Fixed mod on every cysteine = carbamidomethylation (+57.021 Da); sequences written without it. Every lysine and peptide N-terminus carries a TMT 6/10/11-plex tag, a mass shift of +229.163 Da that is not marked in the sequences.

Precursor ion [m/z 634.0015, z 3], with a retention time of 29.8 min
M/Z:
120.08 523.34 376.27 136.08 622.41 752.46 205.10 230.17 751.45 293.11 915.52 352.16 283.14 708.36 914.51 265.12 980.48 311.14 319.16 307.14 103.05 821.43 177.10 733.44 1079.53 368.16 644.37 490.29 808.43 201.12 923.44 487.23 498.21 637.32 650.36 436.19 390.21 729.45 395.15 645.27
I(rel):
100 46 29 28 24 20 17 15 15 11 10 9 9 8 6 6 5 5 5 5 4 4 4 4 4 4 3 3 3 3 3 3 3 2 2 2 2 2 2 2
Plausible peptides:
  M(ox)LM(ox)ALVGDSALFNTR [99%]
Modifications: oxidation on M1 and oxidation on M3
Molecular formula: C79[13C]4H139N20[15N]O25S2
Monoisotopic mass: 1898.9797 Da
Explained intensity: 36%
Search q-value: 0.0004
From protein: Cytosolic phospholipase A2 (PLA2G4A, P49147)
Species: Gallus gallus
Observed mass: 1898.983 Da
Residues the ladder does not order: M1-L2, S9-A10, L11-F12, N13-R15
Fragment matches:
mz,ion
390.21,y3
650.36,y5
808.43,y7
923.44,y8
980.48,y9
1079.53,y10
490.29,b2
637.32,b3
708.36,b4
821.43,b5
644.37,b4-CH4SO
120.08,imm F
230.17,tag ion

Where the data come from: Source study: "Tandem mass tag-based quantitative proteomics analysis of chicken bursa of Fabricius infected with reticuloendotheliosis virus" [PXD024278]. Taxon: Gallus gallus. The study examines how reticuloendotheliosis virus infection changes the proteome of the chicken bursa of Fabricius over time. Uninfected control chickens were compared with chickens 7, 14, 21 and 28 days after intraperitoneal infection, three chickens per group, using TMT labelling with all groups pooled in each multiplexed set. Experimental condition: strain: specific-pathogen-free chicken; material: bursa of Fabricius; fraction: 5. The sample was digested using trypsin. Setup: Q Exactive Plus, HCD.